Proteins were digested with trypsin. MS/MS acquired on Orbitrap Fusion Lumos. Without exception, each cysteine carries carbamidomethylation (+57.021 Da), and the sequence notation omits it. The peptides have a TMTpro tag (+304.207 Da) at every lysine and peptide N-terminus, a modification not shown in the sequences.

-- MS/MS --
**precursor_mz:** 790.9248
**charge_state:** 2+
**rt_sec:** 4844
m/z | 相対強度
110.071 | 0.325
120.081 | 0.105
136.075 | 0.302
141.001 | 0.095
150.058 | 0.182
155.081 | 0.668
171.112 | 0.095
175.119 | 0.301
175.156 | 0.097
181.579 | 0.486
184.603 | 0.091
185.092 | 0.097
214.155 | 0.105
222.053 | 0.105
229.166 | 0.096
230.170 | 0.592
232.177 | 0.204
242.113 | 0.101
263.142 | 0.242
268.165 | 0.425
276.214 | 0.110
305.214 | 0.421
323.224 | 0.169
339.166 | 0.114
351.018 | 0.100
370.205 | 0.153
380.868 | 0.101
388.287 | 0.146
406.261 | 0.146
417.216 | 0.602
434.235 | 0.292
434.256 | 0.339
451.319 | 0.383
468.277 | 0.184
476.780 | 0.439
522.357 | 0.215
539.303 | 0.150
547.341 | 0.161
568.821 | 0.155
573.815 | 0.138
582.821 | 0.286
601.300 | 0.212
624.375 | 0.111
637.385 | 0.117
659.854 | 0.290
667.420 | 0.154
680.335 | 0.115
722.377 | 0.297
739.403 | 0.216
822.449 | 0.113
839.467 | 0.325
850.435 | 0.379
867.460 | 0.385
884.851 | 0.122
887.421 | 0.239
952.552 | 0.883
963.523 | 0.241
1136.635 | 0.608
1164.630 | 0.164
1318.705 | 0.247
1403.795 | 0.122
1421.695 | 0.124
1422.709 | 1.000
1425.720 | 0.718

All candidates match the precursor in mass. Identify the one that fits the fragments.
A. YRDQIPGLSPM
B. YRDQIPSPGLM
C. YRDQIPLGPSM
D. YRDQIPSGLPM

Choose B, YRDQIPSPGLM.

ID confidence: very strong, 99%
Fragment assignments:
150.058  y1 +M
263.142  y2 +L
417.216  y4 +PG
601.300  y6 +PS
468.277  b1 +Y
624.375  b2 +R
739.403  b3 +D
867.460  b4 +Q
539.303  b6(2+) +IP
1164.630  b7 +S
582.821  b7(2+)
1318.705  b9 +PG
659.854  b9(2+)
722.377  b3-17
850.435  b4-17
963.523  b5-17
573.815  b7-18(2+)
839.467  a4
1136.635  a7
242.113  internal SPG
268.165  internal PGL
339.166  internal PSPG
136.075  imm. Y
305.214  whole tag